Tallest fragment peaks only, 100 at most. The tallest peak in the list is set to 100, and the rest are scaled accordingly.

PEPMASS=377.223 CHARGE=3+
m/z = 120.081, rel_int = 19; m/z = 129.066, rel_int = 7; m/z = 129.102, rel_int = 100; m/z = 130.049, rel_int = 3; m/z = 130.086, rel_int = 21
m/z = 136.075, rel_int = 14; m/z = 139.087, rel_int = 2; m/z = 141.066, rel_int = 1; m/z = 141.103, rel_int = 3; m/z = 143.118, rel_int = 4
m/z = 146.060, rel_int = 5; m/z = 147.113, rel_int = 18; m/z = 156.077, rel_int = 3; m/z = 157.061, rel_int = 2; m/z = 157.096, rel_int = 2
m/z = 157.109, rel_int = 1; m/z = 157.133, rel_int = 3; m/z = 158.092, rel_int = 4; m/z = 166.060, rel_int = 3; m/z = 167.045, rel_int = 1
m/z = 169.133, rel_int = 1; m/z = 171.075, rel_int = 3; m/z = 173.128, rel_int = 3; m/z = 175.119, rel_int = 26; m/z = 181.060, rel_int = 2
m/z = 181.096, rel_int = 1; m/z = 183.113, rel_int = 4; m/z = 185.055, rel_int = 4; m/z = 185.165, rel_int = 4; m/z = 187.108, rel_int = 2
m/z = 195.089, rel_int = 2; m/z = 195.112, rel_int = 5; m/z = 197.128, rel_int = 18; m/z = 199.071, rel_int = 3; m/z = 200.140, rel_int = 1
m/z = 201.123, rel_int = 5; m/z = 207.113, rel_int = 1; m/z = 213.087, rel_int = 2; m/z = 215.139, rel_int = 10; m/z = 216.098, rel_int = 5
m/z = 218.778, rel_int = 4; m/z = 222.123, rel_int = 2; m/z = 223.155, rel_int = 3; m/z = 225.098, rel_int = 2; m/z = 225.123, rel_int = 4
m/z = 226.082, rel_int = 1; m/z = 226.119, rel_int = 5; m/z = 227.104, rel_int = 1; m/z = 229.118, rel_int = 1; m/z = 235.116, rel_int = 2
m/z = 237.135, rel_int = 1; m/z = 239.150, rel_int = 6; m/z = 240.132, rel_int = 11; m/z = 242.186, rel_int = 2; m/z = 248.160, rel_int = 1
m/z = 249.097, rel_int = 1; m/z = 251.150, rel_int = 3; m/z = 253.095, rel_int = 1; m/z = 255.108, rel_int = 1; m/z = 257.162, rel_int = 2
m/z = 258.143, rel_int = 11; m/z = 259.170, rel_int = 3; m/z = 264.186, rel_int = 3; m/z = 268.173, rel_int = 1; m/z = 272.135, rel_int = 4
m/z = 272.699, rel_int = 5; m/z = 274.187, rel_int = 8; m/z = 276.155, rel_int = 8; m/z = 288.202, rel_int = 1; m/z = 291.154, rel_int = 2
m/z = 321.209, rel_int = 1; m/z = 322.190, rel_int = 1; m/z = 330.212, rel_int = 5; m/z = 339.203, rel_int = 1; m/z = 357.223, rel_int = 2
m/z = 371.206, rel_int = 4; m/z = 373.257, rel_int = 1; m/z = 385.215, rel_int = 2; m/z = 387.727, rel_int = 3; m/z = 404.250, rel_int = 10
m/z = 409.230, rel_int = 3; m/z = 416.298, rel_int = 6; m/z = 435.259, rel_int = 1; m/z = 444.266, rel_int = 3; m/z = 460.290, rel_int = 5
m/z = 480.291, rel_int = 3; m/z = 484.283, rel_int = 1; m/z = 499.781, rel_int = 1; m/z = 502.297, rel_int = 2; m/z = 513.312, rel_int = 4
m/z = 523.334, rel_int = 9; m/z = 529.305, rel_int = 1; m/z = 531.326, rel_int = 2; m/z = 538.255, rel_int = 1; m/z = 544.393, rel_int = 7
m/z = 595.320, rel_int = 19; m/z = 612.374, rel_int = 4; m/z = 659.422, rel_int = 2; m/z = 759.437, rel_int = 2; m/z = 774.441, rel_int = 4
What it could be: {"EIVRDIKEK": "90%"}
Modified residues: none
Chemical formula: C49H88N14O16
Neutral mass: 1128.647 Da
Peak assignments: y(1)-H2O at 129.102, y(1)-NH3 at 130.086, y(1) at 147.113, a(2) at 215.139, b(2)-H2O at 225.123, y(2)-H2O at 258.143, y(4)(2+) at 259.170, y(2) at 276.155, VRD internal at 371.206, RDI internal at 385.215, y(3) at 404.250, y(7)-H2O(2+) at 435.259, y(7)(2+) at 444.266, b(4)-H2O at 480.291, IVRD internal at 484.283, RDIK internal at 513.312, b(5)-H2O at 595.320

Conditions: Digestion was done with trypsin. Instrument and fragmentation method: Q Exactive, HCD.